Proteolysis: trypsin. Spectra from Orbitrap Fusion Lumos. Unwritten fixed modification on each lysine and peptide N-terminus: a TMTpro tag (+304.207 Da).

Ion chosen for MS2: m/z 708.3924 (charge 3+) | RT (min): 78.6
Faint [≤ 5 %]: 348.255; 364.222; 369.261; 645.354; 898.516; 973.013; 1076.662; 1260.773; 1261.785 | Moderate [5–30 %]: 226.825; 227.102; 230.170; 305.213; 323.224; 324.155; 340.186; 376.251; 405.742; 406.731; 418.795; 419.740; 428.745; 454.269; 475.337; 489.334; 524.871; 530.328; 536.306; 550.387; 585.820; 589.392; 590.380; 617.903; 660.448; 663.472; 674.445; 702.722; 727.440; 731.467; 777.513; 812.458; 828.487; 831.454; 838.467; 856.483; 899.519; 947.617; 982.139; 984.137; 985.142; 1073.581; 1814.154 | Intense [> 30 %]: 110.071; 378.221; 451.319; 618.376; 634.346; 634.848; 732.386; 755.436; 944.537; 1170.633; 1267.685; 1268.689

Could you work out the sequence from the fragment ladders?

The precursor at m/z 708.3924, charge 3+, has a neutral mass of 2122.155 Da.

The y ions, taken from the C-terminus, build up from water plus a proton (19.018):
y? 530.328: +511.310 = a stretch that the mass alone does not identify
y? 645.354: +115.026 = D
y? 732.386: +87.032 = S
y? 831.454: +99.068 = V
y? 944.537: +113.083 = L/I
y? 1073.581: +129.044 = E
y? 1170.633: +97.052 = P
y? 1267.685: +97.052 = P
From: last y ion; to: whole peptide (MH+); difference: 855.48 = a stretch that the mass alone does not identify

b ladder, read from the N-terminal end, beginning with a proton (1.007):
b1 376.251: +375.244 = A with the terminal +304.21
b2 489.334: +113.083 = L/I
b3 618.376: +129.042 = E
b4 755.436: +137.060 = H
b5 856.483: +101.047 = T

Sequence with mass gaps: ALEHTPPELVSD<gap 511.310>. L is written for L/I.

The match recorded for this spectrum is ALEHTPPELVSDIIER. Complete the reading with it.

The gap of 511.310 is IIER, calculated 511.312.
Whole peptide: calculated 2122.159 Da, measured 2122.155.

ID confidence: very high
Peak identities: 618.376 b3 | 634.848 y11²⁺ M+1 | 634.346 y11²⁺ | 1170.633 y10 | 1268.689 y11 M+1 | 1267.685 y11 | 755.436 b4 | 110.071 immonium H | 378.221 b4²⁺ | 732.386 y6 | 944.537 y8 | 530.328 y4 | 831.454 y7 | 489.334 b2 | 702.722 precursor-NH3³⁺ | 376.251 b1 | 1073.581 y9 | 585.820 y10²⁺ | 856.483 b5 | 428.745 b5²⁺ | 227.102 internal-PE | 727.440 a4 | 340.186 internal-PEL | 828.487 a5 | 590.380 a3 | 419.740 b5-H2O²⁺ | 324.155 internal-PPE | 305.213 tag ion | 838.467 b5-H2O | 536.306 internal-PPELV | 645.354 y5 | 348.255 a1